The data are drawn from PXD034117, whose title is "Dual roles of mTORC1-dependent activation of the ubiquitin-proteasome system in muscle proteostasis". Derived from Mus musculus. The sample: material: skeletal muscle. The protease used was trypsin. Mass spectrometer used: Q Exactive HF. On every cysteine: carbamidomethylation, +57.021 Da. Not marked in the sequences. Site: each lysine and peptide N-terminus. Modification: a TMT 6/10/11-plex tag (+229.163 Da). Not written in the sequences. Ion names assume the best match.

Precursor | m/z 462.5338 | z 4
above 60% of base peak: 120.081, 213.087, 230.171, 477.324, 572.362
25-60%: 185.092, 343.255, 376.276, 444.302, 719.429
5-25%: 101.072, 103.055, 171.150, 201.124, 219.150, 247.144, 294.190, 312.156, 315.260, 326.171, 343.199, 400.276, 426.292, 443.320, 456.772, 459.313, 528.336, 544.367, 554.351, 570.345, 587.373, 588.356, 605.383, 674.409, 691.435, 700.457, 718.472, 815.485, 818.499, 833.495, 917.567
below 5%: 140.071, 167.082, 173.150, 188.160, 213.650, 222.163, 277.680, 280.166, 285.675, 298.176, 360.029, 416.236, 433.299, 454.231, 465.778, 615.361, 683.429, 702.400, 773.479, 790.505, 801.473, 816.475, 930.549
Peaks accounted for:
* 376.276 = y1 +K
* 477.324 = y2 +T
* 605.383 = y3 +Q
* 718.472 = y4 +L
* 833.495 = y5 +D
* 930.549 = y6 +P
* 465.778 = y6(2+)
* 343.255 = b1 +I
* 444.302 = b2 +T
* 572.362 = b3 +Q
* 719.429 = b4 +F
* 818.499 = b5 +V
* 917.567 = b6 +V
* 459.313 = y2-H2O
* 587.373 = y3-H2O
* 588.356 = y3-NH3
* 294.190 = y3-H2O(2+)
* 700.457 = y4-H2O
* 815.485 = y5-H2O
* 816.475 = y5-NH3
* 456.772 = y6-H2O(2+)
* 426.292 = b2-H2O
* 554.351 = b3-H2O
* 801.473 = b5-NH3
* 315.260 = a1
* 544.367 = a3
* 691.435 = a4
* 790.505 = a5
* 185.092 = int PD-CO
* 213.087 = int PD
* 219.150 = int FV-CO
* 247.144 = int FV
* 312.156 = int VPD
* 326.171 = int PDL
* 343.199 = int LQT
* 454.231 = int PDLQ
* 101.072 = imm(Q)
* 120.081 = imm(F)
* 230.171 = intact tag
Assignment: ITQFVVPDLQTK, confident
Elemental formula: C80[13C]8H145N17[15N]2O23
Theoretical neutral mass: 1846.0970 Da
Cleavages seen: 11 of 11
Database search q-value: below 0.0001
Protein: Titin (Ttn, A2ASS6)
Taxon: Mus musculus
Neutral mass: 1846.106 Da
Residues whose order the peaks leave open: none